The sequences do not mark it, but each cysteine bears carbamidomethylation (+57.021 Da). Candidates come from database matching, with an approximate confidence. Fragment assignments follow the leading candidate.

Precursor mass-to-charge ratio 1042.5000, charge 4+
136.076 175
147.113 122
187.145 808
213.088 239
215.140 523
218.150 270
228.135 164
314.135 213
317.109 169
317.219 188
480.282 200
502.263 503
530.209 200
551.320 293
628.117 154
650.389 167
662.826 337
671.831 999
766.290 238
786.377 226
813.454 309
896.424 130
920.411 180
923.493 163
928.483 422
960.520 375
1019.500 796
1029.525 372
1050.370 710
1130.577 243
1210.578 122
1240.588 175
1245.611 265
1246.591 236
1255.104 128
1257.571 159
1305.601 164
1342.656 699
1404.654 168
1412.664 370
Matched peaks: 147.113 is y1+ +K, 218.150 is y2+ +A, 317.219 is y3+ +V, 480.282 is y4+ +Y, 551.320 is y5+ +A, 650.389 is y6+ +V, 813.454 is y7+ +Y, 928.483 is y8+ +D, 1029.525 is y9+ +T, 1130.577 is y10+ +T, 1245.611 is y11+ +D, 1342.656 is y12+ +P, 671.831 is y12++, 215.140 is b2+ +TL, 1412.664 is b26++, 662.826 is y12-H2O++, 1210.578 is b21-NH3++, 187.145 is a2+, 213.088 is int DP, 228.135 is int NL, 314.135 is int PDT, 317.109 is int SGGD, 530.209 is int PDTTD, 136.076 is imm(Y)
Top hit: TLMNLDNQQIIANHHMQSISFASGGDPDTTDYVAYVAK at M+1
Estimated probability: 0.85
Not ruled out: nothing close
Theoretical neutral mass: 4164.9521 Da; Bonds covered: 13 of 37; Protein match: SHC-transforming protein 4 (SHC4, Q6S5L8); Location: 272-309

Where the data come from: The sample derives from Homo sapiens. Fragmentation method: HCD.